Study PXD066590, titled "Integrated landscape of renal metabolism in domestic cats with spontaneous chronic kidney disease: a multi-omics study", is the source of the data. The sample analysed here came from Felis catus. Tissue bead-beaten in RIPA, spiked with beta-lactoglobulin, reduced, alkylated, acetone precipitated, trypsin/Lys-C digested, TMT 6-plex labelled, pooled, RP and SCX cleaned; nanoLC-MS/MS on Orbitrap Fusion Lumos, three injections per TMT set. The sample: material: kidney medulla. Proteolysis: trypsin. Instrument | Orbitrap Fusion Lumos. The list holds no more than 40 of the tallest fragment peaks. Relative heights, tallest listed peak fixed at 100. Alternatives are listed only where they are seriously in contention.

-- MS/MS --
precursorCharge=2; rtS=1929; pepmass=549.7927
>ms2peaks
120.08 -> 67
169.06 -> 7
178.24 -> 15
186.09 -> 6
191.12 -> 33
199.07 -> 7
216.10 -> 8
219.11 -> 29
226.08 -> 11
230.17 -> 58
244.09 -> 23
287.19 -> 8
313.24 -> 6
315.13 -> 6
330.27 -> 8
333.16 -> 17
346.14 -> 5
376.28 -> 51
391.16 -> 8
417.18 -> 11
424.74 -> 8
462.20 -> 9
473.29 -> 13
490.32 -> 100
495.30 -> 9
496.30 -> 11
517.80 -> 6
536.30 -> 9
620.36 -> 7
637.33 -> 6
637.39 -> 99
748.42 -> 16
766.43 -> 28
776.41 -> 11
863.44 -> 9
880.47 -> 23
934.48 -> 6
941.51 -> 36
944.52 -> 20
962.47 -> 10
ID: FANEFNK(tmt) - 98%
Elemental formula: C48[13C]4H76N11[15N]O14
Theoretical neutral mass: 1097.5708 Da
Precursor error: -0.0 ppm
Source protein: AB hydrolase-1 domain-containing protein (BPHL, A0ABI7ZMW6)
Organism: Felis catus
Measured neutral mass: 1097.571 Da
Annotation:
| m/z | ion |
|---|---|
| 490.32 | y2 |
| 637.39 | y3 |
| 120.08 | F immonium |
| 230.17 | tag ion |
| 376.28 | y1 |
| 191.12 | a2 |
| 219.11 | b2 |
| 766.43 | y4 |
| 880.47 | y5 |
| 244.09 | internal NE |
| 333.16 | b3 |
| 748.42 | y4-H2O |
| 473.29 | y2-NH3 |
| 226.08 | internal NE-H2O |
| 462.20 | b4 |
| 863.44 | y5-NH3 |
| 216.10 | internal NE-CO |
| 391.16 | internal NEF |
| 620.36 | y3-NH3 |
| 934.48 | y6-NH3 |
| 186.09 | internal AN |
| 315.13 | internal ANE |